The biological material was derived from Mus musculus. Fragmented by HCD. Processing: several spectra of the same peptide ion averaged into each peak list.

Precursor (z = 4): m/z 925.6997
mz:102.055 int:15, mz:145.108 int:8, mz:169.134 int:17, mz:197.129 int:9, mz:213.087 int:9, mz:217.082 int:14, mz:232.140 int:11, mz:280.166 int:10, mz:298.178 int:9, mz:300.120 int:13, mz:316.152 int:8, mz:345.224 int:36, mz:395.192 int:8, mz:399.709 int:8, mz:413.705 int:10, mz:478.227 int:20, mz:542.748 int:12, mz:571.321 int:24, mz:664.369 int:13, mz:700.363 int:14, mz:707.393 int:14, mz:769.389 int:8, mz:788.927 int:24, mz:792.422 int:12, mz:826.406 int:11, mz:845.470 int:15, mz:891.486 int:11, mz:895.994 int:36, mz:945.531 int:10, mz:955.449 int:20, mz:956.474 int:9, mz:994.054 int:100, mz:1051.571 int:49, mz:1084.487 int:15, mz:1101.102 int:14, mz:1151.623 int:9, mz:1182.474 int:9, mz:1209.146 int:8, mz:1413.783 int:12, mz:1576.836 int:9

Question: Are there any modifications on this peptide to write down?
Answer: Yes. To report: an iTRAQ 4-plex tag on the N-terminus, phosphorylation on S6 and an iTRAQ 4-plex tag on K22.

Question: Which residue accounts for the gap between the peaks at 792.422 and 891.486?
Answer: Subtraction gives 99.064, which matches the residue mass of valine (V) (99.068).

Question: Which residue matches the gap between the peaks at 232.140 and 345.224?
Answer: That is a gap of 113.084, so it matches leucine or isoleucine (L/I) (residue mass 113.084).

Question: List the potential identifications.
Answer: [iTRAQ4plex]-SLPEES[Phospho]GEETDTVDPVTLYSYK[iTRAQ4plex]VQSTITSR
Estimated probability: 0.99

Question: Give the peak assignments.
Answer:
E immonium	102.055
tag ion	145.108
internal PV-28	169.134
internal PV	197.129
internal DP	213.087
internal TD	217.082
b1	232.140
y5-18^2+	280.166
internal PVT	298.178
internal DTV	316.152
b2	345.224
b4	571.321
y6	664.369
b5	700.363
y11^2+	707.393
b6-98	769.389
y12^2+	788.927
y7	792.422
b7-98	826.406
y13^2+	845.470
y8	891.486
y14^2+	895.994
y15^2+	945.531
b8-98	955.449
y16^2+	994.054
y17^2+	1051.571
b9-98	1084.487
y18^2+	1101.102
y19^2+	1151.623
b9	1182.474
y20^2+	1209.146
y11	1413.783
y12	1576.836

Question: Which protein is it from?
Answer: Inter-alpha-trypsin inhibitor heavy chain H2 (Itih2, Q61703), residues 55 to 84.

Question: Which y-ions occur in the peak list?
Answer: y6, y7, y8, y11, y12, y13, y14, y15, y16, y17, y18, y19 and y20.